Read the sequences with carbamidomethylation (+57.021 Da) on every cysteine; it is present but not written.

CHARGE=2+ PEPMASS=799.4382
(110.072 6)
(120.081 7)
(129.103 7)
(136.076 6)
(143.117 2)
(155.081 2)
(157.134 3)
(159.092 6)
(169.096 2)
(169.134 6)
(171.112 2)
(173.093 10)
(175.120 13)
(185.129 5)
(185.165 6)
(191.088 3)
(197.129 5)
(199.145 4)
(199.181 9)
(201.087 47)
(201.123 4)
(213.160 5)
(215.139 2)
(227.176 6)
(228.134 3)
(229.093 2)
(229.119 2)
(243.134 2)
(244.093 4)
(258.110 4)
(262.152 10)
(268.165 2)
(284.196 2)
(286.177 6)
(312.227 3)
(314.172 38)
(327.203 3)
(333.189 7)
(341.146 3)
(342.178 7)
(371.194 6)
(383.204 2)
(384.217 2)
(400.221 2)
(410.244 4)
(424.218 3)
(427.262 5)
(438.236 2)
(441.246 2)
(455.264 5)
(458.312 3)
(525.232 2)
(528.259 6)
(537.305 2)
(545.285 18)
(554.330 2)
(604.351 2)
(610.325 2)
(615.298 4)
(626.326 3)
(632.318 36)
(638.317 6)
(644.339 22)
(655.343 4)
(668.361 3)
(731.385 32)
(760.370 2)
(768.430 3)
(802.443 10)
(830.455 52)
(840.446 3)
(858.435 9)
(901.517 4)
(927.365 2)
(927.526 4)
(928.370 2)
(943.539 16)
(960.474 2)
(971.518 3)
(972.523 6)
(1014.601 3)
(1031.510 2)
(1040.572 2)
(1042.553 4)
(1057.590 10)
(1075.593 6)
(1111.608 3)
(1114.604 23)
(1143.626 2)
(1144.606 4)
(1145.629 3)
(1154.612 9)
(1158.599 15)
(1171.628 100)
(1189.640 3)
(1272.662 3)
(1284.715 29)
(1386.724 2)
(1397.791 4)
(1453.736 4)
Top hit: AEIIGGNIVVSPWSR (99%)
Modifications: none; Theoretical neutral mass: 1596.8624 Da; Mass error: -0.3 ppm; Matched intensity: 66%; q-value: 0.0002; Order taken from the database: A1-E2, P12-W13
Interpreted peaks:
mz,ion
143.117,IG-CO internal
159.092,immonium W
171.112,IG internal
173.093,a2
175.120,y1
185.165,IV-CO internal
199.145,VV internal
199.181,II-CO internal
201.087,b2
213.160,IV internal
215.139,EI-CO internal
227.176,II internal
228.134,NI internal
229.093,GGN internal
243.134,EI internal
262.152,y2
284.196,IIG internal
286.177,a3
312.227,IVV internal
314.172,b3
327.203,NIV internal
342.178,IGGN internal
528.259,y4-NH3
545.285,y4
632.318,y5
638.317,b7-NH3
655.343,b7
731.385,y6
768.430,b8
830.455,y7
943.539,y8
1057.590,y9
1114.604,y10
1171.628,y11
1284.715,y12
1397.791,y13

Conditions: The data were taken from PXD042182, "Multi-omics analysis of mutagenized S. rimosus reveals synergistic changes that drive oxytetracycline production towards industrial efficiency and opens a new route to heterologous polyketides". The sample was sourced from Streptomyces rimosus subsp. rimosus. Conditions of this sample: material: cells. The proteins underwent trypsin digestion. Instrument of acquisition: Q Exactive HF. Fragment peaks have been charge-reduced to 1+ wherever their charge could be determined.